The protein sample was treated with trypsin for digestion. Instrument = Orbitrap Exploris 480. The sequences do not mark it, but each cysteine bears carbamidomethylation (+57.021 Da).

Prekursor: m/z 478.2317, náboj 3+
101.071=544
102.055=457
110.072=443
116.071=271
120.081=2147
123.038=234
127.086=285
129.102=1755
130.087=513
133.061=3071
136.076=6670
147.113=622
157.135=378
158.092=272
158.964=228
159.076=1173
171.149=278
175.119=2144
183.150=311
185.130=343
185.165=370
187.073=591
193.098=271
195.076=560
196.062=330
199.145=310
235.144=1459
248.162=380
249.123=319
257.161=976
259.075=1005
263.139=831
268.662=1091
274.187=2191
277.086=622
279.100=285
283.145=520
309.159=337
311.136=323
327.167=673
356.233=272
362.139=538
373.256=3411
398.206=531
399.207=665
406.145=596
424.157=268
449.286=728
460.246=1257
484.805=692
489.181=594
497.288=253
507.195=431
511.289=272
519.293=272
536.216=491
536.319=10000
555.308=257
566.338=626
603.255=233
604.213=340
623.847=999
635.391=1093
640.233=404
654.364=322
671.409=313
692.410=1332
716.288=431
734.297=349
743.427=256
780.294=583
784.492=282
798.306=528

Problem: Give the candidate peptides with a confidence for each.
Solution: EM(ox)FTDTGVYVVR
How sure: 99%

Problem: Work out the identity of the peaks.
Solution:
102.055: a1
120.081: F immonium
136.076: Y immonium
158.092: y1-17
159.076: internal-TG
171.149: internal-VV-28
175.119: y1
199.145: internal-VV
235.144: internal-VY-28
249.123: internal-FT
257.161: y2-17
259.075: b2-18
263.139: internal-VY
268.662: y4^2+
274.187: y2
277.086: b2
356.233: y3-17
373.256: y3
406.145: b3-18
424.157: b3
507.195: b4-18
519.293: y4-17
536.319: y4
635.391: y5
640.233: b5
692.410: y6
734.297: b7-64
780.294: b7-18
798.306: b7

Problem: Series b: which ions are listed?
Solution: b2, b3, b5 and b7.

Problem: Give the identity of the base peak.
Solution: For m/z 536.319, the assignment is y4: the last 4 residues (YVVR), charge 1+.